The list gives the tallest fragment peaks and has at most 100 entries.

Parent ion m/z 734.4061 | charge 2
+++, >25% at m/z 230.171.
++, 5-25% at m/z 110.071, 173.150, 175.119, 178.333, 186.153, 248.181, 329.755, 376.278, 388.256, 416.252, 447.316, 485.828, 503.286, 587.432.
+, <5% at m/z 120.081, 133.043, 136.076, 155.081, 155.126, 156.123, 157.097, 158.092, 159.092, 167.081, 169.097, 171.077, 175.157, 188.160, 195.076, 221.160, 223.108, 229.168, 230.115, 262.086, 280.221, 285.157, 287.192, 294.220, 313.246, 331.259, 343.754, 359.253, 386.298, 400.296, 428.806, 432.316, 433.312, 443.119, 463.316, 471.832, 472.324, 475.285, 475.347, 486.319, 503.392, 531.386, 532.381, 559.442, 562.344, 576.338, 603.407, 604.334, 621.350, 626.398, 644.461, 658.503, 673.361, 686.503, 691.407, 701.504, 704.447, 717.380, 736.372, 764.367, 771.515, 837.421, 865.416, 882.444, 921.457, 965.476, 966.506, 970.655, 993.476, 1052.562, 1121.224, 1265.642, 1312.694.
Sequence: [TMT6plex]-WSTC[Carbamidomethyl]TQVK[TMT6plex]
Confidence: 0.99
Modifications: a TMT 6/10/11-plex tag on the N-terminus, carbamidomethylation on C4 and a TMT 6/10/11-plex tag on K8; Error: +1.3 ppm; Explained intensity: 44%; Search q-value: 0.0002; Protein match: Titin (TTN, Q8WZ42); Location: 26269-26276; Species: Homo sapiens; Order not fixed by the main ion series: none
Matched peaks: 376.278 = y1; 475.347 = y2; 603.407 = y3; 704.447 = y4; 1052.562 = y7; 416.252 = b1; 503.286 = b2; 604.334 = b3; 764.367 = b4; 865.416 = b5; 993.476 = b6; 359.253 = y1-NH3; 388.256 = a1; 475.285 = a2; 576.338 = a3; 736.372 = a4; 837.421 = a5; 965.476 = a6; 133.043 = immonium C(cam); 159.092 = immonium W; 230.171 = intact tag

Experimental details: Sample source (organism): Homo sapiens. Sample details: material: lower extremity artery. The digest was prepared with trypsin. Spectra were acquired by HCD fragmentation; the instrument was TripleTOF 5600.